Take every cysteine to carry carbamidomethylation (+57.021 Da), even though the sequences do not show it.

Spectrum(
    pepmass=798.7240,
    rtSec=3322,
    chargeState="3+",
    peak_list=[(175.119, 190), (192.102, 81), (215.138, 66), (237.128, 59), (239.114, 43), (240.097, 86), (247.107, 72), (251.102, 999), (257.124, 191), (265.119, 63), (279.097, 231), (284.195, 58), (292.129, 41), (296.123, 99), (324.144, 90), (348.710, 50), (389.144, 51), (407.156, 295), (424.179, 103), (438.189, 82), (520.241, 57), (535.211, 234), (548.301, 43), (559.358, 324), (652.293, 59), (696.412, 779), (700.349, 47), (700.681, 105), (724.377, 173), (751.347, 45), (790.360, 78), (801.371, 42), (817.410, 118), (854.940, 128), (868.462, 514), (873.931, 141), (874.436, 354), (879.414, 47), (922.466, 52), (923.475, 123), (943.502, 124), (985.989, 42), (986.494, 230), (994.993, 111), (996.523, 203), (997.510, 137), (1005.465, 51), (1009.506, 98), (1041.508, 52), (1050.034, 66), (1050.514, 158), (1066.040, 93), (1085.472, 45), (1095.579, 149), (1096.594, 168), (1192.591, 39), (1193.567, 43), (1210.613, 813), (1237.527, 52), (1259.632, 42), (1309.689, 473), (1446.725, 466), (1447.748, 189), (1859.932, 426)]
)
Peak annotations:
175.119: y1
559.358: y5
696.412: y6
348.710: y6++
868.462: y8
996.523: y9
1095.579: y10
548.301: y10++
1210.613: y11
1309.689: y12
1446.725: y13
873.931: y15++
1859.932: y16
279.097: b2
407.156: b3
535.211: b4
1085.472: b8
1192.591: y11-H2O
1193.567: y11-NH3
985.989: y17-NH3++
1050.034: y18-NH3++
389.144: b3-H2O
251.102: a2
215.138: internal TL
257.124: internal QQ
292.129: internal YQ
324.144: internal WH
438.189: internal NWH
Likeliest peptide: DYQQINWHVDVQGDHGTLIR (prob. 0.99)
Modified residues: none
Backbone bonds with an ion: 13 of 19
Precursor neutral mass: 2393.150 Da
Residues the ladder does not order: D1-Y2, N6-W7, G13-D14, G16-I19

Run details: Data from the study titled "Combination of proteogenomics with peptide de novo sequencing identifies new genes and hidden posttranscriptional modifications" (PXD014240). Taxonomy: Sordaria macrospora. Sample conditions: strain: R19027 (wild type); genotype: wild type; genome: PRJNA391581; material: mycelium; time: 7 days; medium: BMM liquid medium; method: trypsin digestion, pH 8. Digestion was done with trypsin.